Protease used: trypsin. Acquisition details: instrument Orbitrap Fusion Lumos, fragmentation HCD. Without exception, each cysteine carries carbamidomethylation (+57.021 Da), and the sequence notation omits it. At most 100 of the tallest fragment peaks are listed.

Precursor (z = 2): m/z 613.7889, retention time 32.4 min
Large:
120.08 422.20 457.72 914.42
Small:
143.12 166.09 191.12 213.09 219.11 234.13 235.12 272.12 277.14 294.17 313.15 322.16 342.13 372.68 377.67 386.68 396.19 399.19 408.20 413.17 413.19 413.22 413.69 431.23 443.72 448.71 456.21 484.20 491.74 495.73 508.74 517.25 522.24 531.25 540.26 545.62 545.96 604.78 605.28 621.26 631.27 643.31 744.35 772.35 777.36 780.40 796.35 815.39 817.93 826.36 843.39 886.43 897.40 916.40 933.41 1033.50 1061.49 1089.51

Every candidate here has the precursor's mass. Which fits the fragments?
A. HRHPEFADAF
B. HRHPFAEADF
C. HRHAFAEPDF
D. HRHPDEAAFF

D, sequence HRHPDEAAFF. Tally of matched b and y ions: 9 for A, 8 for B, 8 for C and 17 for D.

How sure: 0.99
Explained peaks:
m/z 120.08: imm F
m/z 166.09: y_1
m/z 191.12: int. AF-CO
m/z 213.09: int. PD
m/z 219.11: int. AF
m/z 235.12: int. HP
m/z 272.12: int. EAA
m/z 277.14: b_2-NH3
m/z 294.17: b_2
m/z 313.15: y_2
m/z 322.16: b_5 2+
m/z 342.13: int. PDE
m/z 377.67: b_6-H2O 2+
m/z 386.68: b_6 2+
m/z 413.17: int. PDEA
m/z 413.19: b_7-H2O 2+
m/z 413.22: b_3-H2O
m/z 413.69: b_7-NH3 2+
m/z 422.20: b_7 2+
m/z 431.23: b_3
m/z 448.71: b_8-H2O 2+
m/z 457.72: b_8 2+
m/z 484.20: int. PDEAA
m/z 522.24: b_9-H2O 2+
m/z 531.25: b_9 2+
m/z 604.78: p-H2O 2+
m/z 605.28: p-H2O 2+ M+1
m/z 631.27: int. PDEAAF
m/z 643.31: b_5
m/z 744.35: a_6
m/z 772.35: b_6
m/z 796.35: y_7
m/z 815.39: a_7
m/z 826.36: b_7-NH3
m/z 843.39: b_7
m/z 886.43: a_8
m/z 897.40: b_8-NH3
m/z 914.42: b_8
m/z 933.41: y_8
m/z 1033.50: a_9
m/z 1061.49: b_9
m/z 1089.51: y_9